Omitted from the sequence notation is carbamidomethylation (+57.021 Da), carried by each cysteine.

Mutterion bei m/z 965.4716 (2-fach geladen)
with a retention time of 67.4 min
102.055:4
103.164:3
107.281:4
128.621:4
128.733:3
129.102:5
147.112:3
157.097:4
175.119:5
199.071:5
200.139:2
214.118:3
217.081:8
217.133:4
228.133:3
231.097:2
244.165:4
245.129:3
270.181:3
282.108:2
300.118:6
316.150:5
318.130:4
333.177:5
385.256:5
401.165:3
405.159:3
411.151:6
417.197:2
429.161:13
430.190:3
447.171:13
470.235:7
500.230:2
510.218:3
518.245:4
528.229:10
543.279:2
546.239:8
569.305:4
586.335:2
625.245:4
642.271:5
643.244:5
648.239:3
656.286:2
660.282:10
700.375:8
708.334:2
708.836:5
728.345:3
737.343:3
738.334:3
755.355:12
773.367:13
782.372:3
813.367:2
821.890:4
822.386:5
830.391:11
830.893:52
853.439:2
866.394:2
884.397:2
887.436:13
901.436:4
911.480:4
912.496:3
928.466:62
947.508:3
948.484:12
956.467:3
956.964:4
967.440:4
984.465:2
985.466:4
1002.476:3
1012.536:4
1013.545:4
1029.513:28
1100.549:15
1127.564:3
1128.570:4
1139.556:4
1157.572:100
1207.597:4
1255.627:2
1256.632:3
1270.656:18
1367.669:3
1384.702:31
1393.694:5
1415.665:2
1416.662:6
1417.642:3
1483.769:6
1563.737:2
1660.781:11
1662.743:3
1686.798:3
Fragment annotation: 102.055: a1, 175.119: y1, 199.071: internal SE-H2O, 200.139: internal NI-CO, 214.118: internal VN, 217.081: internal SE, 228.133: internal NI, 231.097: b2, 300.118: b3-H2O, 316.150: internal SEV, 318.130: b3, 385.256: y3, 417.197: internal TSEV, 429.161: b4-H2O, 430.190: internal SEVN, 447.171: b4, 518.245: a5, 528.229: b5-H2O, 546.239: b5, 569.305: y5-NH3, 586.335: y5, 642.271: b6-H2O, 660.282: b6, 700.375: y7, 755.355: b7-H2O, 773.367: b7, 813.367: b8-NH3, 830.391: b8, 884.397: b9-NH3, 928.466: y9, 956.467: precursor-H2O^2, 956.964: precursor-NH3^2, 984.465: b10-H2O, 1002.476: b10, 1029.513: y10, 1100.549: y11, 1139.556: y12-H2O, 1157.572: y12, 1270.656: y13, 1367.669: y14-NH3, 1384.702: y14, 1483.769: y15
First choice: ETSEVNIGATPMGGSNPIR, probability 0.99
Mods: none
Molecular formula: C79H132N24O30S
Theoretical neutral mass: 1928.9262 Da
Share of listed intensity explained: 62%
Bond coverage: 13 of 18
Protein match: 4-hydroxy-3-methylbut-2-en-1-yl diphosphate synthase (flavodoxin) (ispG, A0A6N2WAY4)
Position in protein: 10-28
Organism: Bacteroides intestinalis
Measured neutral mass: 1928.929 Da
Probably co-isolated: GVLPFCQDTGTAIVHGEK, charge 2, m/z 964.98; its peaks: 147.112: y1, 157.097: b2, 270.181: b3, 333.177: y3, 470.235: y4, 1012.536: y10, 1127.564: y11, 1255.627: y12, 1415.665: y13

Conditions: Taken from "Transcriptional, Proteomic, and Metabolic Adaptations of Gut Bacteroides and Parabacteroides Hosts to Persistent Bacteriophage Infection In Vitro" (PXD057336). Digestion protease: trypsin. Fragment spectra were generated by HCD and measured on Orbitrap Exploris 480.